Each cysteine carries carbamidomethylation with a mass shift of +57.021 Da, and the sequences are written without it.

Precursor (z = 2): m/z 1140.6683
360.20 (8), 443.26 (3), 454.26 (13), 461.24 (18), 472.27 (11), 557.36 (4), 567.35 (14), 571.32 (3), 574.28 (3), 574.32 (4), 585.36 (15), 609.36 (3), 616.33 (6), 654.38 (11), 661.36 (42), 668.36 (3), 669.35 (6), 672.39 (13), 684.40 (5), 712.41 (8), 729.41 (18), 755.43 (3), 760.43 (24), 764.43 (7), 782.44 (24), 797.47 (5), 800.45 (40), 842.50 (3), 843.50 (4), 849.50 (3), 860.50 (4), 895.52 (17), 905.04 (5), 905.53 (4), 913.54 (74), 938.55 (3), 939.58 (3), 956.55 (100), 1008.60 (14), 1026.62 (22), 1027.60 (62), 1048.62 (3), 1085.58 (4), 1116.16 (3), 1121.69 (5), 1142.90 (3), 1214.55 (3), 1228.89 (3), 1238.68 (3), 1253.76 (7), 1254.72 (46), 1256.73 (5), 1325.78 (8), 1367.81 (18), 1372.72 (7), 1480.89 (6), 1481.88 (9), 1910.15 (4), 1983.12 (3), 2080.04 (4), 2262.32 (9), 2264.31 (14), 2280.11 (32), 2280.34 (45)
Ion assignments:
| m/z | ion |
|---|---|
| 360.20 | y3 |
| 461.24 | y4 |
| 574.32 | y5 |
| 661.36 | y6 |
| 760.43 | y7 |
| 956.55 | y9 |
| 1027.60 | y10 |
| 571.32 | y11²⁺ |
| 1254.72 | y12 |
| 1367.81 | y13 |
| 684.40 | y13²⁺ |
| 1480.89 | y14 |
| 905.04 | y18²⁺ |
| 1983.12 | y20 |
| 1048.62 | y21²⁺ |
| 472.27 | b5 |
| 585.36 | b6 |
| 672.39 | b7 |
| 729.41 | b8 |
| 800.45 | b9 |
| 913.54 | b10 |
| 1026.62 | b11 |
| 1253.76 | b13 |
| 938.55 | y9-H2O |
| 454.26 | b5-H2O |
| 567.35 | b6-H2O |
| 654.38 | b7-H2O |
| 782.44 | b9-H2O |
| 895.52 | b10-H2O |
| 1008.60 | b11-H2O |
| 1121.69 | b12-H2O |
| 2280.34 | precursor |
Rank 1: ALLSSLSGALLLNAPVVSITQGR, probability 99%
Elemental formula: C101H178N28O31
Theoretical neutral mass: 2279.3213 Da
Precursor mass error: +0.3 ppm
Intensity explained: 79%
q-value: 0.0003
Protein match: L-amino-acid oxidase (Il4i1, O09046)
Position in protein: 271-293
Neutral mass: 2279.322 Da
Order not fixed by the main ion series: A1-L2, P15-V16, Q21-R23

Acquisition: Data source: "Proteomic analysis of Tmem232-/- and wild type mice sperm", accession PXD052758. Derived from Mus musculus. Recorded for this sample: material: sperm from caudal epididymis; time: 8 weeks old; multiplexed genotypes: Tmem232 knockout and wild type. Protease: trypsin. These spectra were measured on timsTOF Pro. Charge deconvolution was applied to those fragments whose charge was readable.